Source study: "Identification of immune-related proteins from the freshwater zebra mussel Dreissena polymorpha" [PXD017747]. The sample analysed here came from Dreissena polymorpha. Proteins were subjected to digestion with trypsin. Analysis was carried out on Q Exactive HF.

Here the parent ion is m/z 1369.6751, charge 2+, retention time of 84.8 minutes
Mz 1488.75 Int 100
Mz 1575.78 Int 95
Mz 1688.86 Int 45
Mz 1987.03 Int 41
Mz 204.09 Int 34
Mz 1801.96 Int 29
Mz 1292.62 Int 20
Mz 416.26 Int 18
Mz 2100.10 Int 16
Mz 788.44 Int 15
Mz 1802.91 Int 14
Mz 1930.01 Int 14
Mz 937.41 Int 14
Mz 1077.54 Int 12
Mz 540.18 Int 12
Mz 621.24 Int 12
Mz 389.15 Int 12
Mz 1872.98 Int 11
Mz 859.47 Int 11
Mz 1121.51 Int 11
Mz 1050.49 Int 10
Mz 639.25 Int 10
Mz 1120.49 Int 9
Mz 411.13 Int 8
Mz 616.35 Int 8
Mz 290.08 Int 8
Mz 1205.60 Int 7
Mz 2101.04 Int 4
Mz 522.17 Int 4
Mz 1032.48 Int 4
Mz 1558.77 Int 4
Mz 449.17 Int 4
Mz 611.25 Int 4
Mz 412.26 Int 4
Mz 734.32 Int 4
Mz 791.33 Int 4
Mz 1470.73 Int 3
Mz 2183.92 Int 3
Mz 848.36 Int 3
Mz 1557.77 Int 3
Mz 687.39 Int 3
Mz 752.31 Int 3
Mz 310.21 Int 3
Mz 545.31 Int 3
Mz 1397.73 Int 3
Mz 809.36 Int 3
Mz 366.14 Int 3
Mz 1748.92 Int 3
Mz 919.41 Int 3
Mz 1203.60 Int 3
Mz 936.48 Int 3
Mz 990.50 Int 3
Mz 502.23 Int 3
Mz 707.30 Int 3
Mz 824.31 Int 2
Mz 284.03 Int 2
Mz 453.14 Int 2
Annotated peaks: 416.26 -> y4 | 545.31 -> y5 +E | 616.35 -> y6 +A | 687.39 -> y7 +A | 788.44 -> y8 +T | 859.47 -> y9 +A | 990.50 -> y10 +M | 1077.54 -> y11 +S | 1205.60 -> y12 +Q | 1292.62 -> y13 +S | 1488.75 -> y15 +PV | 1575.78 -> y16 +S | 1688.86 -> y17 +L | 1801.96 -> y18 +L | 1872.98 -> y19 +A | 1930.01 -> y20 +G | 1987.03 -> y21 +G | 2100.10 -> y22 +L | 411.13 -> b3 +SYC(+57.02) | 540.18 -> b4 +E | 639.25 -> b5 +V | 809.36 -> b7 +LG | 937.41 -> b9 +GA | 1050.49 -> b10 +L | 1470.73 -> y15-H2O | 1557.77 -> y16-H2O | 1558.77 -> y16-NH3 | 522.17 -> b4-H2O | 621.24 -> b5-H2O | 734.32 -> b6-H2O | 791.33 -> b7-H2O | 848.36 -> b8-H2O | 919.41 -> b9-H2O | 1032.48 -> b10-H2O | 611.25 -> a5 | 290.08 -> internal-C(+57.02)E | 389.15 -> internal-C(+57.02)EV | 453.14 -> internal-YC(+57.02)E | 502.23 -> internal-C(+57.02)EVL
Potential peptides:
#1 SYC(+57.02)EVLGGALLSPVSQSMATAAEGALR (almost certain)
PTMs: carbamidomethylation on C3
Precursor mass error: -2.1 ppm
Source protein: C-type lectin domain-containing protein (DPMN_099164, A0A9D4R706)
Residues: 49-75
Organism: Dreissena polymorpha
Precursor neutral mass: 2737.336 Da
Order not fixed by the main ion series: S1-C3, P13-V14, G24-R27